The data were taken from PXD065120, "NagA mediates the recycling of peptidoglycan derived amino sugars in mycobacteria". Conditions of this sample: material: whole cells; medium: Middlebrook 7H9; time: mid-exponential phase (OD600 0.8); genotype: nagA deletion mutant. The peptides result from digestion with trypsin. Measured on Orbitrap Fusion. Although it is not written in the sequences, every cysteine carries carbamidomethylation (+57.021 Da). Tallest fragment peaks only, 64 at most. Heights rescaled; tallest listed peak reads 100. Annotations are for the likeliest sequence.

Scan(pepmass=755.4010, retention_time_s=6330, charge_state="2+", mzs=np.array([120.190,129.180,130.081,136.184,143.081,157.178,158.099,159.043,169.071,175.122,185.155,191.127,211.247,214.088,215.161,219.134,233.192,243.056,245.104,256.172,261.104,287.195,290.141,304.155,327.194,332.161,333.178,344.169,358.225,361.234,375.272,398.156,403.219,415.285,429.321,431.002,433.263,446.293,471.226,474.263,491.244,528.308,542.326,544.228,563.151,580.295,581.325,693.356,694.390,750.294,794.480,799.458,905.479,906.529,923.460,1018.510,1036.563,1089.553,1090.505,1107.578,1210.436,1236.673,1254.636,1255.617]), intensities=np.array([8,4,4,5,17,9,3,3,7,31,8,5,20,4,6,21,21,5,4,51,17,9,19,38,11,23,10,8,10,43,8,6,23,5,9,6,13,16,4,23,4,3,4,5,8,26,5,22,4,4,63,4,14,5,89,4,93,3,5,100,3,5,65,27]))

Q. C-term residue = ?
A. R (arginine).

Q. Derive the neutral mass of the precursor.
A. That works out to 1508.787 Da: (m/z − 1.00728) × 2.

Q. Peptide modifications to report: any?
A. No, none.

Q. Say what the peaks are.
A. 143.081 is b2, 175.122 is y1, 256.172 is b3, 304.155 is y2, 403.219 is b4, 474.263 is b5, 580.295 is y4, 693.356 is y5, 799.458 is b8-H2O, 923.460 is y7, 1018.510 is y8-H2O, 1036.563 is y8, 1089.553 is y9-H2O, 1090.505 is y9-NH3, 1107.578 is y9, 1236.673 is y10-H2O, 1254.636 is y10

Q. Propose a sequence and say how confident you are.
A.
1. AAIFAIETLFEER | high, 99%

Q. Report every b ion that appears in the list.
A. b2, b3, b4 and b5.

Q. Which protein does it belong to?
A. Methionine synthase (metH, A0QZX6), residues 202 to 214.

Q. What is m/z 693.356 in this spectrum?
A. The peak at m/z 693.356 is y5: the last 5 residues (LFEER), charge 1+.

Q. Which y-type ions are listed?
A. y1, y2, y4, y5, y7, y8, y9 and y10.